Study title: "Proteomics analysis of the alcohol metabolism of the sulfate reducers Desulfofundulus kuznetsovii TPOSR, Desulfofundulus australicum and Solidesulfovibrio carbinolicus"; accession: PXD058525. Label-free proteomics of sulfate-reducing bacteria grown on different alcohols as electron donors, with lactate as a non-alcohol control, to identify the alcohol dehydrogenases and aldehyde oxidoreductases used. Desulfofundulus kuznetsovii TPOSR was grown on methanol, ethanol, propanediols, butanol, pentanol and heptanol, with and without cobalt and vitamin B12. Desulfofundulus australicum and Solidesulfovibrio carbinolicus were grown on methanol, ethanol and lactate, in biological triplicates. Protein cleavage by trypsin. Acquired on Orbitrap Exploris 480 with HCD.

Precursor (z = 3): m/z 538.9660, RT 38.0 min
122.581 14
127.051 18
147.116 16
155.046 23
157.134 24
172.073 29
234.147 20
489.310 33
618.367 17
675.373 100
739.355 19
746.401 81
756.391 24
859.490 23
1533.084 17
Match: GNASEILALAGEAALSK
Estimated probability: 0.90
Monoisotopic mass: 1613.8625 Da; Precursor error: +8.5 ppm; Share of listed intensity explained: 80%; Cleavages seen: 7 of 16; Protein match: Hydroxyethylthiazole kinase (thiM, A0A4P6HJC5); Location: 123-139; Order taken from the database: G1-N2, A3-A8, G11-E12, A13-L15
Peaks accounted for:
122.581 14 ?
127.051 18 ?
147.116 16 y1
155.046 23 b2-NH3
157.134 24 ?
172.073 29 b2
234.147 20 y2
489.310 33 y5
618.367 17 ?
675.373 100 y7
739.355 19 b8-NH3
746.401 81 y8
756.391 24 b8
859.490 23 y9
1533.084 17 ?